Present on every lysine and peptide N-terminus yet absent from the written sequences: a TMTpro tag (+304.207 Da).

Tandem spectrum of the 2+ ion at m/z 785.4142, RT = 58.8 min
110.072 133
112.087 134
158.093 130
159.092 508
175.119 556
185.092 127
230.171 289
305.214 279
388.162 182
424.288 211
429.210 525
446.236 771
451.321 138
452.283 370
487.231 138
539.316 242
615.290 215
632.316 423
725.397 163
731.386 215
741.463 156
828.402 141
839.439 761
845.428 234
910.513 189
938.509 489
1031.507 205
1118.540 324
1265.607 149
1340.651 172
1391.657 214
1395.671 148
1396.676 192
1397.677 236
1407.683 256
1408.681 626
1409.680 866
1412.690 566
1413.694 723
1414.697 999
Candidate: FSWNVWPSSR [99%]
Modifications: only the fixed ones; Elemental formula: C68[13C]7H105N17[15N]2O18; Error: +5.0 ppm; Backbone bonds with an ion: 7 of 9
Peaks accounted for: 175.119 -> y1, 446.236 -> y4, 632.316 -> y5, 731.386 -> y6, 845.428 -> y7, 1031.507 -> y8, 1118.540 -> y9, 452.283 -> b1, 539.316 -> b2, 725.397 -> b3, 839.439 -> b4, 938.509 -> b5, 158.093 -> y1-17, 429.210 -> y4-17, 615.290 -> y5-17, 828.402 -> y7-17, 424.288 -> a1, 910.513 -> a5, 185.092 -> int(PS), 388.162 -> int(SWN), 487.231 -> int(SWNV), 112.087 -> imm(R-17), 159.092 -> imm(W), 305.214 -> tag ion

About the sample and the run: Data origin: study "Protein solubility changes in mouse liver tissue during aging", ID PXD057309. The biological material was derived from Mus musculus. Experimental condition: run type: fraction series; material: liver; fraction: 15. Protease: trypsin. Run on Orbitrap Exploris 480, fragmented with HCD.